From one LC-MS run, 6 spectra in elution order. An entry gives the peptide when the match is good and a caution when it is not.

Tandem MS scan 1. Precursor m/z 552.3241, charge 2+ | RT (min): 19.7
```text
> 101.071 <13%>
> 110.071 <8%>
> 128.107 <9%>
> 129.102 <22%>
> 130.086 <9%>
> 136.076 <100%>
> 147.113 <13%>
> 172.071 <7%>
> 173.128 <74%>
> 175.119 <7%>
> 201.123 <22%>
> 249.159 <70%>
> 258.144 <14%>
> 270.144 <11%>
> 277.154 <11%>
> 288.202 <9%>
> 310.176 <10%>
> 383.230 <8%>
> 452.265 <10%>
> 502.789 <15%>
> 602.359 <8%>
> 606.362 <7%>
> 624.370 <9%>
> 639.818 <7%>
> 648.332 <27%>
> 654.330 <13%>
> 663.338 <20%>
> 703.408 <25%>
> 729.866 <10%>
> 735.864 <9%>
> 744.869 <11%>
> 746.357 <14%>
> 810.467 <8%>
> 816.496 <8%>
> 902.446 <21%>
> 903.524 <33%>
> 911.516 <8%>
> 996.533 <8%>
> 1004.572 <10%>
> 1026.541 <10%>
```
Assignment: VTSITK[+57.0215]ELR
Assignment confidence: 60%
Could also be: VTSITKE[+57.0215]LR (confidence 10%)
Measured neutral mass: 1102.634 Da
Assignments, taking the likeliest candidate:
173.13  a2
175.12  y1
201.12  b2
270.14  b3-H2O
288.20  y2
383.23  b4-H2O
452.27  y7++
502.79  y8++
602.36  y4
703.41  y5
816.50  y6
903.52  y7
911.52  b8-H2O
1004.57  y8

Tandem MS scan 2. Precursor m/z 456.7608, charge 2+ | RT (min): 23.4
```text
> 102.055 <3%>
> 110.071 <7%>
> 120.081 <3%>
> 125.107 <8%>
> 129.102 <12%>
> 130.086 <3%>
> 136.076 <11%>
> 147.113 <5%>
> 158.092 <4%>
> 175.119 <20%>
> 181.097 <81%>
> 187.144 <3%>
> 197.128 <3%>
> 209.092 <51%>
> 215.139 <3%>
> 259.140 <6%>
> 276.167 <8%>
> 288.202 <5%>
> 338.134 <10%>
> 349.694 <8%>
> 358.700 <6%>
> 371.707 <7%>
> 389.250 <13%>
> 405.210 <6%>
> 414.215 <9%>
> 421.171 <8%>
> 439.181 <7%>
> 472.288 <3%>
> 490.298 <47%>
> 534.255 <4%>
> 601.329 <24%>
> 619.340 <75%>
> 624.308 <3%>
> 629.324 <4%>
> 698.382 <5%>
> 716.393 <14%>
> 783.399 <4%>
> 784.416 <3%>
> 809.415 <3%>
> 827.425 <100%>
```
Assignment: LT[-18.0106]PETLTR
Assignment confidence: 85%
Could also be: none
Measured neutral mass: 911.507 Da; Order not shown by the fragments: L1-T2
Assignments:
102.06  imm(E)
158.09  y1-NH3
175.12  y1
181.10  int. T[-18.0106]P
187.14  int. TL-CO
197.13  b2
215.14  int. TL
259.14  y2-NH3
276.17  y2
349.69  y6-H2O++
358.70  y6++
389.25  y3
405.21  b4-H2O
472.29  y4-H2O
490.30  y4
601.33  y5-H2O
619.34  y5
698.38  y6-H2O
716.39  y6

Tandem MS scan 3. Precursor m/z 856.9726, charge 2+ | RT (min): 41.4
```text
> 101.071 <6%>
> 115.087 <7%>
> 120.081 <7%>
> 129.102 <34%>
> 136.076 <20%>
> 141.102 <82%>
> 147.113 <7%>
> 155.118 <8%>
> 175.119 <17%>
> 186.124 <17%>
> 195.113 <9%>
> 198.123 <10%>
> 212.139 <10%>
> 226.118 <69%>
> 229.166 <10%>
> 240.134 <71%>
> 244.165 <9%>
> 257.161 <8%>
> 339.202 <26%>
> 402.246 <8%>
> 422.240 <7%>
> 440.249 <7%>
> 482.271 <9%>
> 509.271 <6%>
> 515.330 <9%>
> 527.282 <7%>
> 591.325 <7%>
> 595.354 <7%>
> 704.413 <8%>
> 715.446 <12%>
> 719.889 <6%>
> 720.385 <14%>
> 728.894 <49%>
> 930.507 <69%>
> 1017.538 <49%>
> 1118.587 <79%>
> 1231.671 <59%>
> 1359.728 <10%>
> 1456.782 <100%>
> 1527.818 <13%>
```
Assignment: K[+57.0215]APQLTSPELMALTR
Assignment confidence: 70%
Could also be: [+57.0215]-KAPQLTSPELMALTR (confidence 20%)
Measured neutral mass: 1711.931 Da
Assignments, taking the likeliest candidate:
101.07  imm(Q)
175.12  y1
198.12  int. PQ-CO
226.12  int. PQ
229.17  a2
240.13  b2-NH3
257.16  b2
339.20  int. PQL
440.25  int. PQLT
482.27  b4
509.27  y9++
527.28  int. PQLTS
591.33  y5
595.35  b5
704.41  y6
719.89  y13-H2O++
720.39  y13-NH3++
728.89  y13++
930.51  y8
1017.54  y9
1118.59  y10
1231.67  y11
1359.73  y12
1456.78  y13
1527.82  y14

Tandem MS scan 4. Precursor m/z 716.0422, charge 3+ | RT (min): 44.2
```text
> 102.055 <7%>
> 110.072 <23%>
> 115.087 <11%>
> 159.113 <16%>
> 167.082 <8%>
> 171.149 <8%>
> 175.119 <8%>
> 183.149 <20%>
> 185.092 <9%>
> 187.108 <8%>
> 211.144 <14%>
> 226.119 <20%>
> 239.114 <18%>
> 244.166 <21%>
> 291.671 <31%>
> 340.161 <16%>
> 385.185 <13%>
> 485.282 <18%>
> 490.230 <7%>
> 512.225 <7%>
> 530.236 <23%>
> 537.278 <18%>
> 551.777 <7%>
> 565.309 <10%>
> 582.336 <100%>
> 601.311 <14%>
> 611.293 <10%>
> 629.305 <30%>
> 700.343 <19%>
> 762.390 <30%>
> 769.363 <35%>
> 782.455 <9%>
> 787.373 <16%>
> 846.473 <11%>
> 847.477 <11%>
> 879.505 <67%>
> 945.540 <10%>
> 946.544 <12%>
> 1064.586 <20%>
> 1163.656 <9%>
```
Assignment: VVNHSPQPQN[+0.9840]VVFDVQIPK
Assignment confidence: 60%
Could also be: VVNHSPQPQ[+0.9840]NVVFDVQIPK (confidence 20%)
Measured neutral mass: 2145.105 Da
Assignments, taking the likeliest candidate:
110.07  imm(H)
171.15  a2
244.17  y2
537.28  b5
762.39  b7
846.47  y7
847.48  y7 M+1
945.54  y8
946.54  y8 M+1

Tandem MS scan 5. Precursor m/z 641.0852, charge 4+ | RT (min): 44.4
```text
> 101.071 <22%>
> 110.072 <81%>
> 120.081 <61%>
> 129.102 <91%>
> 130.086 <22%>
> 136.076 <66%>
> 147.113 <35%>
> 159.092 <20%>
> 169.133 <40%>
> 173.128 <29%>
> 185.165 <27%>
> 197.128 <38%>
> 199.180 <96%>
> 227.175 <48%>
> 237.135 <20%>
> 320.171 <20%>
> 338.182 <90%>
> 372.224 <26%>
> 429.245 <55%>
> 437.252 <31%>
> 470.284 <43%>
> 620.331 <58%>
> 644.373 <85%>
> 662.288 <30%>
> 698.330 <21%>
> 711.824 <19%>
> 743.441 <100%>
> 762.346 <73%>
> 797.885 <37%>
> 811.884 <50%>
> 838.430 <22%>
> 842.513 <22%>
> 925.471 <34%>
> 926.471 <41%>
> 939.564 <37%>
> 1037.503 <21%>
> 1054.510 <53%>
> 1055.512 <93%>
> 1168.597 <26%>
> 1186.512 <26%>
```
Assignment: SLHVLDTFDGHFD[-18.0106]GVPVVSKGPQK
Assignment confidence: 10%
Could also be: SLHVLDTFD[-18.0106]GHFDGVPVVSKGPQK (confidence 10%); SLHVLD[-18.0106]TFDGHFDGVPVVSKGPQK (confidence 10%); SLHVLDT[-18.0106]FDGHFDGVPVVSKGPQK (confidence 10%)
Measured neutral mass: 2560.312 Da
Assignments, taking the likeliest candidate:
101.07  imm(Q)
110.07  imm(H)
120.08  imm(F)
129.10  y1-H2O
130.09  y1-NH3
147.11  y1
169.13  int. VP-CO
173.13  a2
197.13  int. VP
237.14  int. HV
320.17  b3-H2O
338.18  b3
372.22  y3
429.25  y4
437.25  b4
470.28  y9++
644.37  y6
743.44  y7
762.35  b14++
811.88  b15++
842.51  y8
939.56  y9

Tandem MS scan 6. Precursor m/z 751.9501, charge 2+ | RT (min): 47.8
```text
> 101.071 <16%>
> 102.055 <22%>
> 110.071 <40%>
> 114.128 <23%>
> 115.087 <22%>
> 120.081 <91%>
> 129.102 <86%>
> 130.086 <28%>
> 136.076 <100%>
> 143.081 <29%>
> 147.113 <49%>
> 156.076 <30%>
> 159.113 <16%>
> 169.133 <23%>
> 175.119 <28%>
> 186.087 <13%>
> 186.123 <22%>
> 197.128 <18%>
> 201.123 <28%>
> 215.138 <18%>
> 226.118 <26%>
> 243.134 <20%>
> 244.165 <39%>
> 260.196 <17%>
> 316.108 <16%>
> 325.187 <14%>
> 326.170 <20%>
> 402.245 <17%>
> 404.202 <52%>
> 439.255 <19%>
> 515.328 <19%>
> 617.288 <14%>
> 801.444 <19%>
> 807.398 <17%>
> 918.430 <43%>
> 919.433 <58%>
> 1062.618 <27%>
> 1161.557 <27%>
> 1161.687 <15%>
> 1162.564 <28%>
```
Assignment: VGK[+57.0215]VLNSVLFELK
Assignment confidence: 40%
Could also be: none
Measured neutral mass: 1501.886 Da
Assignments:
102.06  imm(E)
120.08  imm(F)
129.10  a2
130.09  y1-NH3
147.11  y1
260.20  y2
325.19  b3-NH3
1062.62  y9
1161.69  y10

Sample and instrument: Proteins were subjected to digestion with trypsin. The mass spectrometer was Q Exactive HF-X.